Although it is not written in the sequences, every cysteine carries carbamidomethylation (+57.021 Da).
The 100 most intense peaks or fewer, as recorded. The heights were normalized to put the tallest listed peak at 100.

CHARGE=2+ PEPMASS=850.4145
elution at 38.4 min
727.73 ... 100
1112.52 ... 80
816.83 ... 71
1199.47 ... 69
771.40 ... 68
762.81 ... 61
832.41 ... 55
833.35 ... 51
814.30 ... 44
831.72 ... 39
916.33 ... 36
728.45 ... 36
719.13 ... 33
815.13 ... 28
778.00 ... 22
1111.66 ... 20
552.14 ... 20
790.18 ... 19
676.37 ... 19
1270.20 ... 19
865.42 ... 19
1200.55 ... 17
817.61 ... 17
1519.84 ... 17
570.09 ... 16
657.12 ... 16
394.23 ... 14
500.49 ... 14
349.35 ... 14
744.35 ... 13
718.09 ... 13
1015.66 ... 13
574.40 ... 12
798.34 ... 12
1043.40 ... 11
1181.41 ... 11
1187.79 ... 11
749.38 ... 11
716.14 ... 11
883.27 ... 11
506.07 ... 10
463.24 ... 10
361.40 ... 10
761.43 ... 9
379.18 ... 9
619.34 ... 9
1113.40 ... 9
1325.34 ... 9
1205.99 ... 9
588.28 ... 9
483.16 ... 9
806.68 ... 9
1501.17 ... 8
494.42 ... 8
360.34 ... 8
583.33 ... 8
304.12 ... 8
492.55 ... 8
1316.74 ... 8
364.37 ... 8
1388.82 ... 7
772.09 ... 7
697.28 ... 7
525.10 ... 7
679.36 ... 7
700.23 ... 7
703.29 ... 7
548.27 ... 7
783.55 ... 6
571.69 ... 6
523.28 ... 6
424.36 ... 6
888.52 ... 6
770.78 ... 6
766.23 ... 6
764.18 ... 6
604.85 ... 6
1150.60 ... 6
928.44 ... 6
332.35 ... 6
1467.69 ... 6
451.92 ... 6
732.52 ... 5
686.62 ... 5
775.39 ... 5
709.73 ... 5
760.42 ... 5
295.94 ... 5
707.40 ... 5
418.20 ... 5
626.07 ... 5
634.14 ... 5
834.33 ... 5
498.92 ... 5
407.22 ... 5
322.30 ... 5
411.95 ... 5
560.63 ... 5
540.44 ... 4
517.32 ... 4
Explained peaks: 483.16 (b6-H2O), 494.42 (y4), 570.09 (b7-H2O), 588.28 (b7), 657.12 (y5), 679.36 (y12++), 727.73 (y13++), 766.23 (b9-H2O), 771.40 (y14++), 865.42 (b10-H2O), 883.27 (b10), 916.33 (y7), 1015.66 (y8), 1043.40 (b11), 1112.52 (y9), 1113.40 (y9 isotope), 1199.47 (y10), 1200.55 (y10 isotope), 1519.84 (b15)
Top hit: SASPSASPVVCYQANR[Label:13C(6)]
Certainty: high, 99%
Modifications: a heavy SILAC label on R16; Monoisotopic mass: 1698.8091 Da; Precursor error: +3.1 ppm; Share of listed intensity explained: 33%; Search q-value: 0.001; Protein match: Follistatin-related protein 1 (Fstl1, Q62356); Residues: 101-116; Protein's organism: Mus musculus

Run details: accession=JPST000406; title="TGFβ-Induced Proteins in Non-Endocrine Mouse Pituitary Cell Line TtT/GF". Sample species: Mus musculus. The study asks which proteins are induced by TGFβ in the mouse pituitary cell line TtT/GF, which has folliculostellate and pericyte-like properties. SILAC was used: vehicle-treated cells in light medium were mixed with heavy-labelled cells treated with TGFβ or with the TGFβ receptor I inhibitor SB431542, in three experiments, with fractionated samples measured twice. Experimental condition: strain: TtT/GF; material: cultured cells; silac mix: vehicle (light) and SB431542 TGFβ receptor I inhibitor (heavy); fraction: fraction 21. The digestion used trypsin. Acquisition instrument: LTQ Orbitrap. Fragment masses are of low resolution, good to about 0.5 m/z.